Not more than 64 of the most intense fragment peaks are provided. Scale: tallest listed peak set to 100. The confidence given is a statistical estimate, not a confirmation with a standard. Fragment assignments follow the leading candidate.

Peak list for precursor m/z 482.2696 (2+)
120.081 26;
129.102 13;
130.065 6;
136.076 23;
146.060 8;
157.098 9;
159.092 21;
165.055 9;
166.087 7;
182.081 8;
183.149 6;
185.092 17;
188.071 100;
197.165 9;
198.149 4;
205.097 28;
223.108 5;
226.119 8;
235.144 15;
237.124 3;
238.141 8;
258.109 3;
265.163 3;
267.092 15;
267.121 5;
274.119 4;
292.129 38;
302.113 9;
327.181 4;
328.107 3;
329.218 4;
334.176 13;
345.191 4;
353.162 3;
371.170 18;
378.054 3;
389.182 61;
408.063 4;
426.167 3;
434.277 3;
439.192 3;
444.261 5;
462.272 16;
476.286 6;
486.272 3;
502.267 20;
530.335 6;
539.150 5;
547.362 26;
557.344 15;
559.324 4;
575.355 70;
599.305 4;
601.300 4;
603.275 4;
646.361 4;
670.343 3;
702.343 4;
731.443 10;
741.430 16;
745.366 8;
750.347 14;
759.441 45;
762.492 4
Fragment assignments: 120.08 (imm. F), 157.10 (int. PS-CO), 159.09 (imm. W), 185.09 (int. PS), 205.10 (y1), 274.12 (y2-H2O), 292.13 (y2), 334.18 (int. SFV), 345.19 (b3-H2O), 371.17 (y3-H2O), 389.18 (y3), 434.28 (a4), 444.26 (b4-H2O), 462.27 (b4), 502.27 (y4), 547.36 (a5), 557.34 (b5-H2O), 575.36 (b5), 731.44 (a7), 741.43 (b7-H2O), 759.44 (b7)
Peptide candidates:
1. KSFVLPSW, 99%
Modified residues: none; Elemental formula: C48H70N10O11; Error: +2.2 ppm; Organism: Homo sapiens; Order not fixed by the main ion series: K1-V4

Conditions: Source organism: Homo sapiens. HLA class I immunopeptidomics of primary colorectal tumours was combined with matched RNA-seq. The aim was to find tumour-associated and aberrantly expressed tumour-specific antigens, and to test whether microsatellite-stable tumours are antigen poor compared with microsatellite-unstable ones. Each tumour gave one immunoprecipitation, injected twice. The sample: material: primary tumor tissue (colon); clinical group: colorectal adenocarcinoma; extract: HLA class I peptides (W6/32 immunoprecipitation). The peptides were analyzed without enzymatic digestion. Recorded on Orbitrap Ascend.